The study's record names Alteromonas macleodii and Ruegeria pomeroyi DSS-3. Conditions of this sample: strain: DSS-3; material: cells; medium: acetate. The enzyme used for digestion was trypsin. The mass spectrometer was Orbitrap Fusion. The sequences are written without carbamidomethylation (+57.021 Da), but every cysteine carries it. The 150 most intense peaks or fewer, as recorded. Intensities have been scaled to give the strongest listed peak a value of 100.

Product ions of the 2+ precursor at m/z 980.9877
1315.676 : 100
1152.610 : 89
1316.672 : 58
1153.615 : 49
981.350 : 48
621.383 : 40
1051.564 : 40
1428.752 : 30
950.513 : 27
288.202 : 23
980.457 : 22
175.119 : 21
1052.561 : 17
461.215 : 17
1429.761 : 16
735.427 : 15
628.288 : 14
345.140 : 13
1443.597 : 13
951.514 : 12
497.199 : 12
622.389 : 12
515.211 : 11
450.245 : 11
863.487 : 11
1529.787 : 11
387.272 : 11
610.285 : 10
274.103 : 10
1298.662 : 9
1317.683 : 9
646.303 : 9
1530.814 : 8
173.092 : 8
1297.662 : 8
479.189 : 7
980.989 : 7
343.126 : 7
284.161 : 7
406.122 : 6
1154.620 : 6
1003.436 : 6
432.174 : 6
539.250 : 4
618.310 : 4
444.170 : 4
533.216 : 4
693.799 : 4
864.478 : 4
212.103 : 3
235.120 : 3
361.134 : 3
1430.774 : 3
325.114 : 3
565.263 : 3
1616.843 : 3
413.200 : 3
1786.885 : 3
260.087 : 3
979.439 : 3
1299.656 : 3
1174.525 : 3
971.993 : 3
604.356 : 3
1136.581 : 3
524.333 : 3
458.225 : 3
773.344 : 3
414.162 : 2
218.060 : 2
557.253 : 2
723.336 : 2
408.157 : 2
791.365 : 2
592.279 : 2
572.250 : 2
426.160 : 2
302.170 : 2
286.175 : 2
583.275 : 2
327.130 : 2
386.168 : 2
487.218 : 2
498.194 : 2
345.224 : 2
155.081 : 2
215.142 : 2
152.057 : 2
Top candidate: ATGDSTLYTTSQNPHVIR (prob. 99%)
Mods: none | Theoretical neutral mass: 1959.9650 Da | Precursor error: -2.1 ppm | Protein: Carbon monoxide dehydrogenase, large subunit (coxL-1, Q5LT95) | Measured neutral mass: 1959.961 Da
Annotation: 175.119 y(1), 288.202 y(2), 387.272 y(3), 524.333 y(4), 621.383 y(5), 735.427 y(6), 863.487 y(7), 950.513 y(8), 1051.564 y(9), 1152.610 y(10), 1315.676 y(11), 1428.752 y(12), 1529.787 y(13), 1616.843 y(14), 173.092 b(2), 345.140 b(4), 432.174 b(5), 533.216 b(6), 646.303 b(7), 604.356 y(5)-NH3, 1297.662 y(11)-H2O, 1298.662 y(11)-NH3, 155.081 b(2)-H2O, 212.103 b(3)-H2O, 327.130 b(4)-H2O, 414.162 b(5)-H2O, 515.211 b(6)-H2O, 628.288 b(7)-H2O, 791.365 b(8)-H2O, 618.310 a(7), 971.993 p-H2O++, 980.989 p++, 235.120 internal PH, 260.087 internal GDS, 274.103 internal TGD, 284.161 internal STL-H2O, 302.170 internal STL, 361.134 internal TGDS, 622.389 y(5) isotope, 951.514 y(8) isotope, 1052.561 y(9) isotope, 1153.615 y(10) isotope, 1154.620 y(10) 2nd isotope, 1299.656 y(11)-NH3 isotope, 1316.672 y(11) isotope, 1317.683 y(11) 2nd isotope, 1429.761 y(12) isotope, 1430.774 y(12) 2nd isotope